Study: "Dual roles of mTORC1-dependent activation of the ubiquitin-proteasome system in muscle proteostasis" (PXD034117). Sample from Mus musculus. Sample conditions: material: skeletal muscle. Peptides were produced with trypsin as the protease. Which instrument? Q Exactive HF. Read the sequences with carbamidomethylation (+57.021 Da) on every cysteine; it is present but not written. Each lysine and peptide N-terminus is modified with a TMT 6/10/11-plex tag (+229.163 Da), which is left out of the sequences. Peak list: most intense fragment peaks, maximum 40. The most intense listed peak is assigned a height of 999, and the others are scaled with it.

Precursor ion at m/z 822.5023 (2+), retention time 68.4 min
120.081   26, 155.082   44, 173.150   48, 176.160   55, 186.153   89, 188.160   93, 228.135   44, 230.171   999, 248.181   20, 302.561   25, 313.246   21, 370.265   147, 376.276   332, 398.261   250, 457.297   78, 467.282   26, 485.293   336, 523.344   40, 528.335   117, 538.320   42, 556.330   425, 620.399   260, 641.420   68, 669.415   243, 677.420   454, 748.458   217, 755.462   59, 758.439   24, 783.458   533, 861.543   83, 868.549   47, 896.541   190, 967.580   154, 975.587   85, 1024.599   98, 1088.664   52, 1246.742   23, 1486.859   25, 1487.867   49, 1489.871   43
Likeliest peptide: PASALNLAGPFK (99%)
Monoisotopic mass: 1642.9812 Da
Error: +5.4 ppm
Share of listed intensity explained: 92%
Bonds covered: 10 of 11
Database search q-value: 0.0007
From protein: Synaptopodin-2 (Synpo2, Q91YE8)
Measured neutral mass: 1642.990 Da
Stretches of unproven order: P1-A2
Peak identities: immonium F at 120.081; int. GP at 155.082; int. LN at 228.135; tag ion at 230.171; a2 at 370.265; y1 at 376.276; b2 at 398.261; a3 at 457.297; b3-18 at 467.282; b3 at 485.293; y2 at 523.344; a4 at 528.335; b4-18 at 538.320; b4 at 556.330; y3 at 620.399; a5 at 641.420; b5 at 669.415; y4 at 677.420; y5 at 748.458; a6 at 755.462; b6 at 783.458; y6 at 861.543; a7 at 868.549; b7 at 896.541; b8 at 967.580; y7 at 975.587; b9 at 1024.599; y8 at 1088.664; y10 at 1246.742